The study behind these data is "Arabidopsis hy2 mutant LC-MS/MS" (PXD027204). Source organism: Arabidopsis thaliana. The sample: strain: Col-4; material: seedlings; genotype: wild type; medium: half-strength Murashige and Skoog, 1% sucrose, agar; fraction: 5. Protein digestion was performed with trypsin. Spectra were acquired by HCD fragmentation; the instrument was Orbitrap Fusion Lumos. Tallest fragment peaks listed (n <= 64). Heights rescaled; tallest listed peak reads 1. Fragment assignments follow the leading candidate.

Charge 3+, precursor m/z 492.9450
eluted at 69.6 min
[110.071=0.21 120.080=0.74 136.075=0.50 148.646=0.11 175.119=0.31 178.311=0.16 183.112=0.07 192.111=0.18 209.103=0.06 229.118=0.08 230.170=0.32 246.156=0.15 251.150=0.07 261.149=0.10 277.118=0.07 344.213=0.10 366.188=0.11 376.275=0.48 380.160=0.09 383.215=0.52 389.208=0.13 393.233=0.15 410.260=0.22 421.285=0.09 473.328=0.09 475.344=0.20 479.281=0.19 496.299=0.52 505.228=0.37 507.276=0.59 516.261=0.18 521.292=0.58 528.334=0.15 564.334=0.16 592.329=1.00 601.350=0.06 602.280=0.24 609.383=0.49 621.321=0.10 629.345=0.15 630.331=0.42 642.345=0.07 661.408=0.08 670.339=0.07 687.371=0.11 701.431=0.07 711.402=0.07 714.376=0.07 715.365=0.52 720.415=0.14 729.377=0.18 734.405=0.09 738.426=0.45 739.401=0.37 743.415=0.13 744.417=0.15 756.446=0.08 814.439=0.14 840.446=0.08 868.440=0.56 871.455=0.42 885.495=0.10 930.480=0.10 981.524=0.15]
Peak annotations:
110.071 → Imm-H
120.080 → Imm-F
136.075 → Imm-Y
175.119 → y1
192.111 → y3(2+)
209.103 → int(HA)
230.170 → whole tag
246.156 → y2
251.150 → int(IH)
277.118 → int(FE)
366.188 → y3-NH3
383.215 → y3
393.233 → b1
496.299 → y4
521.292 → b2
564.334 → a3
592.329 → b3
609.383 → y5
711.402 → a4
720.415 → y6-H2O
738.426 → y6
739.401 → b4
840.446 → a5
868.440 → b5
885.495 → y7
981.524 → b6
Sequences that fit:
#1 (tmt)-YQAFELIHAR, 99%
Molecular formula: C66[13C]4H106N17[15N]O17
Error: +3.0 ppm
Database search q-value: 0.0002
Order not shown by the fragments: none